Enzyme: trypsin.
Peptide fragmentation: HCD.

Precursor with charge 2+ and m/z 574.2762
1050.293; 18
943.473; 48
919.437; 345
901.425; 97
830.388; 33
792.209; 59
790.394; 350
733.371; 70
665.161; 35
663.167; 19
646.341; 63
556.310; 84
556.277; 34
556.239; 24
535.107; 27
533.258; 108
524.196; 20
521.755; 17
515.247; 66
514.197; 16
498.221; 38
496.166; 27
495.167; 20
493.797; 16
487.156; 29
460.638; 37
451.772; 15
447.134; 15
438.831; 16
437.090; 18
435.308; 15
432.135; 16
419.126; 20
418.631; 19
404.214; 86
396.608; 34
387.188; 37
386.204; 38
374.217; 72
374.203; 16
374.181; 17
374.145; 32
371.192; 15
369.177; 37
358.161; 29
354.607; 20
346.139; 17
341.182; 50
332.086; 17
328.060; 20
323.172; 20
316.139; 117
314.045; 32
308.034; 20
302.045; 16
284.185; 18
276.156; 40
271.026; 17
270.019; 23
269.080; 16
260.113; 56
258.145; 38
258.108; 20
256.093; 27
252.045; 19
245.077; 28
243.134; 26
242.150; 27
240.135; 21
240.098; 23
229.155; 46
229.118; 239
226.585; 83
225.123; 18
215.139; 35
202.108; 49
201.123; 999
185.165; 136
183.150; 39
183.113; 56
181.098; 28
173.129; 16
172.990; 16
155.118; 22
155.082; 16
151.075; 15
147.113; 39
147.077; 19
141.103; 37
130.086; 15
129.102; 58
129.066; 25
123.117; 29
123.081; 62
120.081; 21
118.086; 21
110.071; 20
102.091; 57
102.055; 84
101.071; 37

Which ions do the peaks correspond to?
- y1, 147.11
- y2, 276.16
- y3, 404.21
- y4, 533.26
- y5, 646.34
- y6, 733.37
- y7, 790.39
- y8, 919.44
- b2, 229.12
- b3, 358.16
- y1-18, 129.10
- y1-17, 130.09
- y2-18, 258.15
- y3-18, 386.20
- y3-17, 387.19
- y4-18, 515.25
- y8-18, 901.43
- a2, 201.12
- internal LE-28, 215.14
- internal LE-18, 225.12
- internal EQ-18, 240.10
- internal LE, 243.13
- internal EQ, 258.11
- internal LEQ, 371.19
- immonium Q, 101.07
- immonium E, 102.06

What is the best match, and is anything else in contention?
DLEGSLEQEK
Conf.: 99%

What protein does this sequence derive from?
Myosin-2 (MYH2, Q9UKX2, Homo sapiens), residues 1039 to 1048; the same sequence is also encoded elsewhere (other genes: 6).

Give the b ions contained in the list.
b2 and b3.